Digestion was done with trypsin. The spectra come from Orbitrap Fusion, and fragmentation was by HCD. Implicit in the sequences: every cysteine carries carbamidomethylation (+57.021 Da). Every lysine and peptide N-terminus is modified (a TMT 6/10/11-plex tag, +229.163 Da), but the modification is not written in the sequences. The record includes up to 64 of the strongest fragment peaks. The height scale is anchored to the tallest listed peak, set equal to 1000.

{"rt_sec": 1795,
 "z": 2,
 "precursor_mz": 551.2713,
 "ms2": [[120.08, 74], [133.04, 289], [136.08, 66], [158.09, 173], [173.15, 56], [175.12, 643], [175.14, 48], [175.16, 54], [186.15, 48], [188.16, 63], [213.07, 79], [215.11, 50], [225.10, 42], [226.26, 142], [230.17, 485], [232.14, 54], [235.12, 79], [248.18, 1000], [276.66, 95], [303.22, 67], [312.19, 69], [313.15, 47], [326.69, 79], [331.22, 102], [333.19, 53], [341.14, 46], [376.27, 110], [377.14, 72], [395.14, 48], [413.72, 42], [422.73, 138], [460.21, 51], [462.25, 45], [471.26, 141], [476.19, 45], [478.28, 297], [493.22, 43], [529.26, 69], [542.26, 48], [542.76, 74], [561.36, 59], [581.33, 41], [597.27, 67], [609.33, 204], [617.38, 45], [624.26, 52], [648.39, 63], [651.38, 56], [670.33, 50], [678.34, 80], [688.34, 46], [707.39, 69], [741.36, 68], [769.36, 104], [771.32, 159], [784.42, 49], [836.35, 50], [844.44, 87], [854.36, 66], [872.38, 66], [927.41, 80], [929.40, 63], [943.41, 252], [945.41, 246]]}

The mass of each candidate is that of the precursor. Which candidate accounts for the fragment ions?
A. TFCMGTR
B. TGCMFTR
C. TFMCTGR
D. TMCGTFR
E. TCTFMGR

Best fit: C
Matched b and y fragment ions: 7 for A, 3 for B, 10 for C, 3 for D and 4 for E.

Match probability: 99%
Fragment annotation: 120.08 [imm F]; 133.04 [imm C(cam)]; 158.09 [y1-NH3]; 175.12 [y1]; 215.11 [y2-NH3]; 230.17 [tag ion]; 232.14 [y2]; 303.22 [a1]; 331.22 [b1]; 333.19 [y3]; 476.19 [y4-NH3]; 478.28 [b2]; 493.22 [y4]; 542.26 [precursor-H2O(2+)]; 542.76 [precursor-NH3(2+)]; 581.33 [a3]; 609.33 [b3]; 624.26 [y5]; 741.36 [a4]; 769.36 [b4]; 771.32 [y6]